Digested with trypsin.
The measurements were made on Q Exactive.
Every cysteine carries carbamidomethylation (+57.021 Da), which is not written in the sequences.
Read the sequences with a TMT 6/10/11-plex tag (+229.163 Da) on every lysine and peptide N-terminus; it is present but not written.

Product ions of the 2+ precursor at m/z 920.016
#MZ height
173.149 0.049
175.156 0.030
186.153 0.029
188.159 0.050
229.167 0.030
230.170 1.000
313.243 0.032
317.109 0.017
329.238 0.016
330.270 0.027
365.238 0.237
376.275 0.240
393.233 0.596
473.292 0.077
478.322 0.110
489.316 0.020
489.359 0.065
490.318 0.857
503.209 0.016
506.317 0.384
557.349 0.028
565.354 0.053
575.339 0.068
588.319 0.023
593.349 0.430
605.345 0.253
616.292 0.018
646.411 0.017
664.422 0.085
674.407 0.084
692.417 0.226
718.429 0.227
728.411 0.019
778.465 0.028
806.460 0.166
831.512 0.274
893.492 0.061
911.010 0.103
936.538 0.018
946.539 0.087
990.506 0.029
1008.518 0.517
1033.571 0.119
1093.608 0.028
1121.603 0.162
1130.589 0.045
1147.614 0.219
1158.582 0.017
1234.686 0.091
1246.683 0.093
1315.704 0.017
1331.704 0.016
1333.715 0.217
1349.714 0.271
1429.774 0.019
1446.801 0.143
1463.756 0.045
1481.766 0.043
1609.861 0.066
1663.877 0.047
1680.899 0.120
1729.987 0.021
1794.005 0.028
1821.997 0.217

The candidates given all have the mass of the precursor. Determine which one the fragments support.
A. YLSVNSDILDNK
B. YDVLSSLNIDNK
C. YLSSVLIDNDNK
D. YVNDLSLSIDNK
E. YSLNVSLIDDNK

The answer is A, YLSVNSDILDNK. Matched b and y ions stand at 22 for A, 10 for B, 12 for C, 10 for D and 14 for E.

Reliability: 99%
Annotated peaks:
230.170	intact tag
317.109	NSD internal
365.238	a(1)
376.275	y(1)
393.233	b(1)
473.292	y(2)-NH3
478.322	a(2)
490.318	y(2)
506.317	b(2)
565.354	a(3)
575.339	b(3)-H2O
588.319	y(3)-NH3
593.349	b(3)
605.345	y(3)
664.422	a(4)
674.407	b(4)-H2O
692.417	b(4)
718.429	y(4)
778.465	a(5)
806.460	b(5)
831.512	y(5)
893.492	b(6)
911.010	prec-H2O++
946.539	y(6)
990.506	b(7)-H2O
1008.518	b(7)
1033.571	y(7)
1093.608	a(8)
1121.603	b(8)
1130.589	y(8)-NH3
1147.614	y(8)
1234.686	b(9)
1246.683	y(9)
1315.704	y(10)-H2O
1331.704	b(10)-H2O
1333.715	y(10)
1349.714	b(10)
1429.774	y(11)-NH3
1446.801	y(11)
1463.756	b(11)